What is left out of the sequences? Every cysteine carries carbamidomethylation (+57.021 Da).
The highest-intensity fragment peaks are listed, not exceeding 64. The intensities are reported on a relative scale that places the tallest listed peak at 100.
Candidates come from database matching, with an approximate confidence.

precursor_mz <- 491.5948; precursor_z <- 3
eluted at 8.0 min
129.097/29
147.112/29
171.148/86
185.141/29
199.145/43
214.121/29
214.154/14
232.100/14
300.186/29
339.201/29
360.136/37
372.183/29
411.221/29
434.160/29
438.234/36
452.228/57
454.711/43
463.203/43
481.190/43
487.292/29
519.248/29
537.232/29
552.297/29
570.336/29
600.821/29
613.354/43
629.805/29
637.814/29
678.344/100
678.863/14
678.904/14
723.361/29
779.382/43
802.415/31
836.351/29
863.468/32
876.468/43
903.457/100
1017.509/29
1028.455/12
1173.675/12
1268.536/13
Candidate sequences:
- VVTGVNPQSANSTAK (confidence 0.90)
Monoisotopic mass: 1471.7631 Da | Bonds covered: 6 of 14 | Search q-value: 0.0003 | Measured neutral mass: 1471.763 Da | Order not fixed by the main ion series: G4-V5, P7-Q8, S9-A14
Annotation:
129.097/29 [n/a]
147.112/29 [y1]
171.148/86 [a2]
185.141/29 [n/a]
199.145/43 [b2]
214.121/29 [n/a]
214.154/14 [n/a]
232.100/14 [n/a]
300.186/29 [b3]
339.201/29 [b4-H2O]
360.136/37 [n/a]
372.183/29 [n/a]
411.221/29 [n/a]
434.160/29 [n/a]
438.234/36 [n/a]
452.228/57 [y9²⁺]
454.711/43 [n/a]
463.203/43 [n/a]
481.190/43 [n/a]
487.292/29 [n/a]
519.248/29 [n/a]
537.232/29 [n/a]
552.297/29 [n/a]
570.336/29 [n/a]
600.821/29 [n/a]
613.354/43 [n/a]
629.805/29 [n/a]
637.814/29 [y13²⁺]
678.344/100 [y7]
678.863/14 [n/a]
678.904/14 [n/a]
723.361/29 [n/a]
779.382/43 [n/a]
802.415/31 [n/a]
836.351/29 [n/a]
863.468/32 [n/a]
876.468/43 [n/a]
903.457/100 [y9]
1017.509/29 [y10]
1028.455/12 [n/a]
1173.675/12 [n/a]
1268.536/13 [n/a]

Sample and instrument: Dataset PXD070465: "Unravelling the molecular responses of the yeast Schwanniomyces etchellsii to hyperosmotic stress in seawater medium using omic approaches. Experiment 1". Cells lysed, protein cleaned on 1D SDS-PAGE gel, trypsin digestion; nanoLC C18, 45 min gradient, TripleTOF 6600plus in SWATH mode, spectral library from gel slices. Proteins were proteolysed with trypsin. Acquired on TripleTOF 6600+.